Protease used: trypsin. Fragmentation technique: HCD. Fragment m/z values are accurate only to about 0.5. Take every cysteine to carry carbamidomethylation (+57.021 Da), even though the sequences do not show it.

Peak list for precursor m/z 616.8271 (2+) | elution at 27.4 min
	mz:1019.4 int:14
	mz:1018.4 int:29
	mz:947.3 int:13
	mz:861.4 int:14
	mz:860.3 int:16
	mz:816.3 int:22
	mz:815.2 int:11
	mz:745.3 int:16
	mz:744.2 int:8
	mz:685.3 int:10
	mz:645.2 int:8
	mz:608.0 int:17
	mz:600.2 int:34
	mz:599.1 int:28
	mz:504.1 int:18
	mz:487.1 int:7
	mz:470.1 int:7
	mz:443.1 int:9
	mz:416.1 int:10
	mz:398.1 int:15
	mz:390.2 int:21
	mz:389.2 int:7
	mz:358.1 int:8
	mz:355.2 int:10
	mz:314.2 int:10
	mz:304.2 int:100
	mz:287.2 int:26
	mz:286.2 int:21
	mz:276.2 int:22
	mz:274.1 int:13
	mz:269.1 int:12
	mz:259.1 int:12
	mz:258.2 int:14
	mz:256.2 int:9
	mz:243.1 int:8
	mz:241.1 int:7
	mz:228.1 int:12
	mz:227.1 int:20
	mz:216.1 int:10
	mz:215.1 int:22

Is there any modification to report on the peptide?
Modifications to report: none.

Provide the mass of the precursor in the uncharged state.
Neutral mass: 1231.640 Da; formula: (m/z − 1.00728) × 2.

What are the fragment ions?
304.2 [y(2)+] | 816.3 [b(8)+] | 608.0 [parent-H2O++] | 860.3 [y(7)+] | 274.1 [b(3)+] | 355.2 [b(4)-H2O+] | 256.2 [b(3)-H2O+] | 645.2 [y(5)+]

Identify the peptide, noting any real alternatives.
  DASVSKVEIER (98%)

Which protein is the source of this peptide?
Small ribosomal subunit protein uS3 (rpsC, P21465), residues 48 to 58.